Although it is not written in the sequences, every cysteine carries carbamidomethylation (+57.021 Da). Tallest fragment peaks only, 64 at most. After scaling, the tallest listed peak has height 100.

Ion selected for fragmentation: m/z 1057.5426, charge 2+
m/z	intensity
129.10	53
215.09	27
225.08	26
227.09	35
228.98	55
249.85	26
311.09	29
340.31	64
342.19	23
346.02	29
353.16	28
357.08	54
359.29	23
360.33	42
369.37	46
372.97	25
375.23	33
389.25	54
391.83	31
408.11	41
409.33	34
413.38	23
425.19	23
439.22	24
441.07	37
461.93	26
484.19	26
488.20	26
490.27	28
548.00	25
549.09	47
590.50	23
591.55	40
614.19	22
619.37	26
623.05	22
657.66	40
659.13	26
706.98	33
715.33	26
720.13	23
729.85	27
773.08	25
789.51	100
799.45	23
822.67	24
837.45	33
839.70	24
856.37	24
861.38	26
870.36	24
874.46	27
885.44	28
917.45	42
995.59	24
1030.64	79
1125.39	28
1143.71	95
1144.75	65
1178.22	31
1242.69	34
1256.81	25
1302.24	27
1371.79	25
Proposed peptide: ELDQEQEVLLQGLEMIAR (high)
Modifications: none | Formula: C90H152N24O32S | Bond coverage: 9 of 17 | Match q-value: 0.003 | From protein: RCG45912, isoform CRA_b (Sapcd2, F7EPX4) | Position in protein: 233-250 | Neutral mass: 2113.071 Da | Order not shown by the fragments: E1-Q6, G12-L13, I16-R18
Fragment ions: a2 at 215.09 | b2-H2O at 225.08 | y3-NH3 at 342.19 | y3 at 359.29 | y4 at 490.27 | y5 at 619.37 | a6 at 715.33 | y7 at 789.51 | y8 at 917.45 | y9 at 1030.64 | y10 at 1143.71 | y10 M+1 at 1144.75 | y11 at 1242.69 | y12 at 1371.79

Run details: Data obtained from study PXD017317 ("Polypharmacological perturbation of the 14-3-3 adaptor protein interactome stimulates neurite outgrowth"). The origin of the sample is Rattus norvegicus. The sample: material: cortical neuron lysate; time: 7 days in vitro; extract: GST-14-3-3 epsilon pull-down. Proteins were cut into peptides with trypsin. Instrument = Orbitrap Fusion. Low-resolution MS/MS; allow 0.5 m/z on fragment masses.